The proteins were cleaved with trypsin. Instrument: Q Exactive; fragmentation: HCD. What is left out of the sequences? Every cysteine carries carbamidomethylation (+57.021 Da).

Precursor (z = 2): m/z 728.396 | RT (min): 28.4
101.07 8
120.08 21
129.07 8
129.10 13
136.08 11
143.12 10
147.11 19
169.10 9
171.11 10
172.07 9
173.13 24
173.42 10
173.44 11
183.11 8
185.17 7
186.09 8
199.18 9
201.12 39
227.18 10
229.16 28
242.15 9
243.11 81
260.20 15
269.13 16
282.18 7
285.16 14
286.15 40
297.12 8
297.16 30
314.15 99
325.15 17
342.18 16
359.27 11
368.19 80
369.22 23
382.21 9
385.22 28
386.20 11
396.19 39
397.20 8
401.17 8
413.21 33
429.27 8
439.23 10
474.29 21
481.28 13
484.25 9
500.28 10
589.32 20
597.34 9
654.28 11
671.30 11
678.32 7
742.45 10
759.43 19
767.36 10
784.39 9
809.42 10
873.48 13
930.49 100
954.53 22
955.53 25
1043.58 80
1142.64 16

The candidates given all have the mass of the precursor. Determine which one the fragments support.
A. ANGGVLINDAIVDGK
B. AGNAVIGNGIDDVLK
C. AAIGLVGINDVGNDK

(B)

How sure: 0.99
Annotation:
- 147.11: y1
- 260.20: y2
- 359.27: y3
- 474.29: y4
- 589.32: y5
- 759.43: y7
- 873.48: y8
- 930.49: y9
- 1043.58: y10
- 1142.64: y11
- 129.07: b2
- 243.11: b3
- 314.15: b4
- 413.21: b5
- 129.10: y1-H2O
- 297.12: b4-NH3
- 396.19: b5-NH3
- 101.07: a2
- 286.15: a4
- 385.22: a5
- 143.12: internal AV-CO
- 171.11: internal AV
- 172.07: internal GN
- 186.09: internal NA
- 285.16: internal NAV
- 342.18: internal GNAV
- 401.17: internal GIDD